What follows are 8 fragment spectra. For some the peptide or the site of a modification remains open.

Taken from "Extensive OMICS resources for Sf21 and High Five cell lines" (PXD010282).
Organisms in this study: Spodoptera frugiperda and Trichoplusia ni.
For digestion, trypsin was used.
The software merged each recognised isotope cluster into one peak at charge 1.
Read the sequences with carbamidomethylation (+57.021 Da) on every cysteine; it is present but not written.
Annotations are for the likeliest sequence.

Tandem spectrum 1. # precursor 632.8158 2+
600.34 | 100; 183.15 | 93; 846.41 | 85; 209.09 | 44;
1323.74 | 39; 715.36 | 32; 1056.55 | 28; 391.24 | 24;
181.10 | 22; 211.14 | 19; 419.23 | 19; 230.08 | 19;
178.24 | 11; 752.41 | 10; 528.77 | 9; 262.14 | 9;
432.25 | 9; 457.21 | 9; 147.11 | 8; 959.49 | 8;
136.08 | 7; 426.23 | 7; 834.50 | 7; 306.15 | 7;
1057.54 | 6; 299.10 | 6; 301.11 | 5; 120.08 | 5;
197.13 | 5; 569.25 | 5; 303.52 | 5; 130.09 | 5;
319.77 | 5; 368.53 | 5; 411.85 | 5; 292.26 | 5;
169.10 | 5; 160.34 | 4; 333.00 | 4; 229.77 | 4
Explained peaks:
147.11  y1 +K
262.14  y2 +D
432.25  y4 +GL
600.34  y6 +PA
715.36  y7 +D
846.41  y8 +M
959.49  y9 +I
1056.55  y10 +P
528.77  y10²⁺
209.09  b2 +(pyro)-QP
306.15  b3 +P
419.23  b4 +I
130.09  y1-NH3
181.10  a2
391.24  a4
169.10  int(PA)
183.15  int(PI-CO)
211.14  int(PI)
457.21  int(PIMD)
Top candidate: (pyro)-QPPIMDPAGLDK (confident)

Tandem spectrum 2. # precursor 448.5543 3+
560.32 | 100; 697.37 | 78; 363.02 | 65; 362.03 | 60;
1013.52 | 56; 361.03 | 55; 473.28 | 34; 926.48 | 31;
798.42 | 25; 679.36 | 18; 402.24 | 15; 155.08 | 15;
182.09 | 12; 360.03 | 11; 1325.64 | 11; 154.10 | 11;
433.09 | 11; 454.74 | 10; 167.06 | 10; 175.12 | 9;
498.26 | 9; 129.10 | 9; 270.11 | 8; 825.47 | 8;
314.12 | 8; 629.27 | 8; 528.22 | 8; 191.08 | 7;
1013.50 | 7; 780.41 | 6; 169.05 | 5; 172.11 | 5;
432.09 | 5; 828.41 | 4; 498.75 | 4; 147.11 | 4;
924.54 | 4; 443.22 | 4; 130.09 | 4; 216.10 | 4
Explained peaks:
175.12  y1 +R
402.24  y4 +GGL
473.28  y5 +A
560.32  y6 +S
697.37  y7 +H
798.42  y8 +T
926.48  y10 +GA
1013.52  y11 +S
679.36  y7-H2O
780.41  y8-H2O
454.74  y10-H2O²⁺
498.26  y11-H2O²⁺
182.09  b2-H2O
314.12  b3-NH3
528.22  b6-H2O
629.27  b7-H2O
172.11  a2
216.10  int(SGA)
Top candidate: QAMSGATHSAGGLR (confident)

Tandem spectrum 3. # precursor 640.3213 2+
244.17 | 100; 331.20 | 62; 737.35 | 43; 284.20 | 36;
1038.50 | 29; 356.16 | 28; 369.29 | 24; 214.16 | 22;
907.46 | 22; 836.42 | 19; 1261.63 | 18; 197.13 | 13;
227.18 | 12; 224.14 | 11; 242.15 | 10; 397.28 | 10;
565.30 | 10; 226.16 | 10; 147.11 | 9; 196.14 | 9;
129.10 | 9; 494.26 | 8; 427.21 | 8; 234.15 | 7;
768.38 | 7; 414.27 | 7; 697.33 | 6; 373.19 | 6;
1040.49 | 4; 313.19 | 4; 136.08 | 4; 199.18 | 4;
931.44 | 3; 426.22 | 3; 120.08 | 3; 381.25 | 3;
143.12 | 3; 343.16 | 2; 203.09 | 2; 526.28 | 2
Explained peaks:
147.11  y1 +K
234.15  y2 +S
331.20  y3 +P
494.26  y4 +Y
565.30  y5 +A
737.35  y7 +GD
836.42  y8 +V
907.46  y9 +A
1038.50  y10 +M
242.15  b2 +QL
373.19  b3 +M
129.10  y1-H2O
313.19  y3-H2O
224.14  b2-H2O
356.16  b3-NH3
426.22  b4-H2O
427.21  b4-NH3
697.33  b7-H2O
768.38  b8-H2O
931.44  b9-H2O
214.16  a2
203.09  int(MA)
343.16  int(AVGD)
136.08  immonium Y
Top candidate: QLMAVGDAYPSK (confident)

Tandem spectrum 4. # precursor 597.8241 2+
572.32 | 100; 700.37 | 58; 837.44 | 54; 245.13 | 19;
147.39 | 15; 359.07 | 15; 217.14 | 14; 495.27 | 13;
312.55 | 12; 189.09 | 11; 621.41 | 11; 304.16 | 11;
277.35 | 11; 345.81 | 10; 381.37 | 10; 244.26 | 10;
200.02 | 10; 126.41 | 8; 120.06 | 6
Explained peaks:
572.32  y6
700.37  y7 +Q
837.44  y8 +H
245.13  b2 +IM
217.14  a2
Top candidate: IMIHQPSGGVR (fairly confident)

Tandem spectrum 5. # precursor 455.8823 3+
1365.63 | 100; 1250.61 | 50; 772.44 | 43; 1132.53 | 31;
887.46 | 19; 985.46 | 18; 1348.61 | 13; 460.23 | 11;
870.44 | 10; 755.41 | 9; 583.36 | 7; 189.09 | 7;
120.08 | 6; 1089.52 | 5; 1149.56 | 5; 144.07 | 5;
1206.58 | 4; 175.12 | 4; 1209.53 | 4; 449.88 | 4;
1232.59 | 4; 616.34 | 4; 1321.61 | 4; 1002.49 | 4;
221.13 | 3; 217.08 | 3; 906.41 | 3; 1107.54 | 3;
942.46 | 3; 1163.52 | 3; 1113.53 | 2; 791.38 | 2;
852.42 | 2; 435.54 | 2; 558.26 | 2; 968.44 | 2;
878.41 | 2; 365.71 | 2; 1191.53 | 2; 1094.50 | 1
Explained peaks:
175.12  y1 +R
460.23  y4 +PGM
616.34  y5 +R
772.44  y6 +R
887.46  y7 +D
1002.49  y8 +D
1149.56  y9 +F
1250.61  y10 +T
217.08  b2 +DT
906.41  b7
1191.53  b10 +PGM
755.41  y6-NH3
870.44  y7-NH3
1132.53  y9-NH3
1232.59  y10-H2O
189.09  a2
878.41  a7
1163.52  a10
449.88  prec-H2O³⁺
1365.63  prec
120.08  immonium F
Top candidate: DTFDDRRPGMR (confident)

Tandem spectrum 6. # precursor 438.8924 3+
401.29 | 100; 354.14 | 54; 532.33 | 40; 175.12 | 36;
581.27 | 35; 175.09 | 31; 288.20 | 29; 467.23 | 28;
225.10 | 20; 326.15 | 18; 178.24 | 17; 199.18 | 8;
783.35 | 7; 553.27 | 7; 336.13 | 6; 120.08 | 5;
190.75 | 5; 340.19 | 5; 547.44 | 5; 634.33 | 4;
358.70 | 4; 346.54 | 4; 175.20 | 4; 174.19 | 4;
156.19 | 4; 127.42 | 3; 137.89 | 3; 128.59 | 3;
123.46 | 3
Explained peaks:
175.12  y1 +R
288.20  y2 +I
401.29  y3 +I
354.14  b3 +(ac)-SSH
467.23  b4 +L
581.27  b5 +N
336.13  b3-H2O
326.15  a3
553.27  a5
225.10  int(SH)
Top candidate: (ac)-SSHLNWM(ox)IIR (tentative); else (ac)-SSHLNW(ox)MIIR (tentative)
Positional isomers that this scan does not fully resolve.

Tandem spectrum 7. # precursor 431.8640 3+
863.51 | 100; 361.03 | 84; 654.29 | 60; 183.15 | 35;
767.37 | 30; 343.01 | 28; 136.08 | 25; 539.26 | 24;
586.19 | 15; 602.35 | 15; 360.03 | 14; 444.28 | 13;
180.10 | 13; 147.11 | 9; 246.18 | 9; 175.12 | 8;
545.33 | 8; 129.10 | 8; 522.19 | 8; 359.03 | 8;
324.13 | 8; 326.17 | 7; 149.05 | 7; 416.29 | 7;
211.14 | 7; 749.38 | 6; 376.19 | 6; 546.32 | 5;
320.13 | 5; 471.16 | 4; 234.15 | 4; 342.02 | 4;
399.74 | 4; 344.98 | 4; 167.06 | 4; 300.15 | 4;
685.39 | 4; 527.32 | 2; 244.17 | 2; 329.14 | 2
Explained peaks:
147.11  y1 +K
246.18  y2 +V
416.29  y4 +AV
545.33  y5 +E
324.13  b3 +HGE
471.16  b4 +M(ox)
586.19  b5 +D
129.10  y1-H2O
527.32  y5-H2O
522.19  b5-CH4SO
136.08  immonium Y
Top candidate: HGEM(ox)DYEAVVK (fairly confident)

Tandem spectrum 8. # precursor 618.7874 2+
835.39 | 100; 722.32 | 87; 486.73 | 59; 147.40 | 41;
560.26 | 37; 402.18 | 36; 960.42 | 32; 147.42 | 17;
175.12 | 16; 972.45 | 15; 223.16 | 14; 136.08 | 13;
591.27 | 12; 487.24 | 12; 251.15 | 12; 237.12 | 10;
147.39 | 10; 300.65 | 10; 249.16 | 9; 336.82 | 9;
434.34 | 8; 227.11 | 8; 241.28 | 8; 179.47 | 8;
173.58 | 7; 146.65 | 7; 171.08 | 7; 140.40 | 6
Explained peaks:
175.12  y1 +R
591.27  y5
722.32  y6 +M
835.39  y7 +I
972.45  y8 +H
486.73  y8²⁺
402.18  b3 +TYH
237.12  a2
223.16  int(HI-CO)
251.15  int(HI)
136.08  immonium Y
Top candidate: TYHIMSEAER (confident)